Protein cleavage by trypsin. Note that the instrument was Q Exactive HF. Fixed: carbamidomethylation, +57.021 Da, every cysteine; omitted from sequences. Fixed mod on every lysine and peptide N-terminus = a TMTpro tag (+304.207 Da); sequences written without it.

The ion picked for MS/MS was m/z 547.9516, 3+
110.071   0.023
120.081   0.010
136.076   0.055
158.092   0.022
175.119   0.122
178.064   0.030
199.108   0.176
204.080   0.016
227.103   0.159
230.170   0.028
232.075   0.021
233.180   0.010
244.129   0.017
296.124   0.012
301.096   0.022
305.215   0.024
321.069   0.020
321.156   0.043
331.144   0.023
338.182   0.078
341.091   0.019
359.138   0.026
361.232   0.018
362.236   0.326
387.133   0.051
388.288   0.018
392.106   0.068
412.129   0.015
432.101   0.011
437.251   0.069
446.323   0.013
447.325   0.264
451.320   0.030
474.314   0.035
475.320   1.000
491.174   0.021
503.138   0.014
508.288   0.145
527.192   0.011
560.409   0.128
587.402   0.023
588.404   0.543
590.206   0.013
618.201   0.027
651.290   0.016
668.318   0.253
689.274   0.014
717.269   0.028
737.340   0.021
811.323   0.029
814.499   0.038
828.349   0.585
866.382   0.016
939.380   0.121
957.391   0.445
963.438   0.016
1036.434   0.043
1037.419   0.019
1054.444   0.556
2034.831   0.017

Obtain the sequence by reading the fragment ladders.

A neutral mass of 1640.833 Da follows from the precursor at m/z 547.9516 with charge 3+.

y series, reading in from the C-terminus, initial value water plus a proton (19.018):
y1 175.119: +156.101 = R
y2 338.182: +163.063 = Y
y3 437.251: +99.069 = V
y4 508.288: +71.037 = A
y5 668.318: +160.030 = C(+57.02)
y6 828.349: +160.031 = C(+57.02)
y7 957.391: +129.042 = E
y8 1054.444: +97.053 = P
Between the last y ion and the whole peptide (MH+): 587.40 = an unread stretch

b series (read from the N-terminus; start 1.007, a proton):
b1 362.236: +361.229 = G with the terminal +304.21
b2 475.320: +113.084 = L/I
b3 588.404: +113.084 = L/I
b5 814.499: +226.095 = a gap that could be E + P

The match is GLIPECCAVYR (calculated mass 1640.834 Da). The mass differences alone cannot distinguish L from I.

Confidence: 0.99
Fragment matches:
* 175.119 = y1
* 338.182 = y2
* 437.251 = y3
* 508.288 = y4
* 668.318 = y5
* 828.349 = y6
* 957.391 = y7
* 1054.444 = y8
* 362.236 = b1
* 475.320 = b2
* 588.404 = b3
* 814.499 = b5
* 158.092 = y1-NH3
* 321.156 = y2-NH3
* 651.290 = y5-NH3
* 811.323 = y6-NH3
* 939.380 = y7-H2O
* 1036.434 = y8-H2O
* 1037.419 = y8-NH3
* 447.325 = a2
* 560.409 = a3
* 199.108 = int. PE-CO
* 204.080 = int. CA-CO
* 227.103 = int. PE
* 232.075 = int. CA
* 321.069 = int. CC
* 331.144 = int. CAV
* 387.133 = int. PEC
* 392.106 = int. CCA
* 491.174 = int. CCAV
* 618.201 = int. PECCA
* 717.269 = int. PECCAV
* 136.076 = immonium Y
* 305.215 = tag ion